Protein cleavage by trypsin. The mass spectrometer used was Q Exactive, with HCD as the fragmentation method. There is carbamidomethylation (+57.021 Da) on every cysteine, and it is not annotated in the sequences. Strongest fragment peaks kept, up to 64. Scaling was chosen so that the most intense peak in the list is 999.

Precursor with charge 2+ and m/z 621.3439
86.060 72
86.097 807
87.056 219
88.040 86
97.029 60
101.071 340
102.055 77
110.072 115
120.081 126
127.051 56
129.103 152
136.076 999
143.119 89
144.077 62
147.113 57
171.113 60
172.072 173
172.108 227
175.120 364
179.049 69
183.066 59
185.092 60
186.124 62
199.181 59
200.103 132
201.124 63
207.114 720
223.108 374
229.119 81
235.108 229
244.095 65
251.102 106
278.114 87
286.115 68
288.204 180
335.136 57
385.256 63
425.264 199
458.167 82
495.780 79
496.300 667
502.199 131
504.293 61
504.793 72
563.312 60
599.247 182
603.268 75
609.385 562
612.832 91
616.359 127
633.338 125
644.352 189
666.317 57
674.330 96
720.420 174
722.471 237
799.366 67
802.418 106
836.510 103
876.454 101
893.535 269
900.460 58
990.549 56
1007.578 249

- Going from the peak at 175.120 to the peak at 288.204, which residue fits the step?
  Measured gap 113.084 versus residue mass 113.084: a match to leucine or isoleucine (L/I).

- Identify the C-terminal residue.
  Arginine [R].

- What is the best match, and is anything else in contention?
  AYNGNLIAHLR
Confidence: high, 99%

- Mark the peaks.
  imm(Y) (136.076), imm(L/I) (86.097), a2 (207.114), y4 (496.300), y5 (609.385), y1 (175.120), y8 (893.535), y9 (1007.578), y6 (722.471), b2 (235.108), imm(N) (87.056), y3 (425.264), y2 (288.204), int NG (172.072), imm(H) (110.072), y7 (836.510), parent-NH3 2+ (612.832), int YN (278.114), y9-NH3 2+ (495.780), y9 2+ isotope (504.793), int NGN (286.115), int NG-CO (144.077), y9 2+ (504.293), int YNG (335.136), y9-NH3 (990.549)

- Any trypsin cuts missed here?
  Zero missed sites.

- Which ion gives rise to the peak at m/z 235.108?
  That's b2 at m/z 235.108, in other words the first 2 residues (AY), charge 1+.

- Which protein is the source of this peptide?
  Glucan endo-1,3-beta-glucosidase 7 (At4g34480, Q9M069, Arabidopsis thaliana), residues 285 to 295; number of other genes with the same peptide: 9.